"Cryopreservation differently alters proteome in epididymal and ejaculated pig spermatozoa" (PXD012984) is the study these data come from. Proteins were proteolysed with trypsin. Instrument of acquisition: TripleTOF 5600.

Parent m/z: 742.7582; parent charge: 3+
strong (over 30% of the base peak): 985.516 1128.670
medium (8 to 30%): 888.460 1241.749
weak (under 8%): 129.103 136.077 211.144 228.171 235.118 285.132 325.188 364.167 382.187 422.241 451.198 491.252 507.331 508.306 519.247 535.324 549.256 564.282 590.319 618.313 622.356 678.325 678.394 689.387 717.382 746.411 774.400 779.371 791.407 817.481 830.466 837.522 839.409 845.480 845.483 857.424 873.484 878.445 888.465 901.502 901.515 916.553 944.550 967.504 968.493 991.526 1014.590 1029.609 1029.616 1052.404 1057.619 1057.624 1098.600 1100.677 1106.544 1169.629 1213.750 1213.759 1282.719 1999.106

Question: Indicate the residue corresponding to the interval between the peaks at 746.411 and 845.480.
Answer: The two peaks differ by 99.069; this matches valine (V), residue mass 99.068.

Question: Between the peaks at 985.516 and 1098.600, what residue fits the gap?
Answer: The observed gap, 113.084, agrees with the residue mass of leucine or isoleucine (L/I), 113.084.

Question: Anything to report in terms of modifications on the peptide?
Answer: Yes: carbamidomethylation on C18.

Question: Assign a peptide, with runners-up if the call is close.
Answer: {"VKPHFHVVLAIPPLNLSC[+57.0215]GK": 0.99}

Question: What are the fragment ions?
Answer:
ion	m/z
y1-H2O	129.103
b2-NH3	211.144
b2	228.171
int(PH)	235.118
int(PLN)	325.188
y3	364.167
int(PHF)	382.187
int(PPLN)	422.241
y4	451.198
int(PHFH)	519.247
int(PPLNL)	535.324
y5	564.282
int(PHFHV)	618.313
int(PPLNLS)	622.356
y6	678.325
int(PHFHVV)	717.382
b6	746.411
y7	791.407
a7	817.481
b7	845.480
y8	888.460
a8	916.553
b8	944.550
y9-H2O	967.504
y9-NH3	968.493
y9	985.516
b9	1057.624
y10	1098.600
a10	1100.677
b10	1128.670
y11	1169.629
a11	1213.759
b11	1241.749
y12	1282.719
y18	1999.106

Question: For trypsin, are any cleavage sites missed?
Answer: Zero.

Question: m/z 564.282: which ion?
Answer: The peak at m/z 564.282 comes from y5, that is, the last 5 residues (LSCGK), charge 1+.

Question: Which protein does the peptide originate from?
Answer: Carbohydrate-binding protein AWN (P26776), residues 56 to 75 (other genes whose proteins hold it: 12).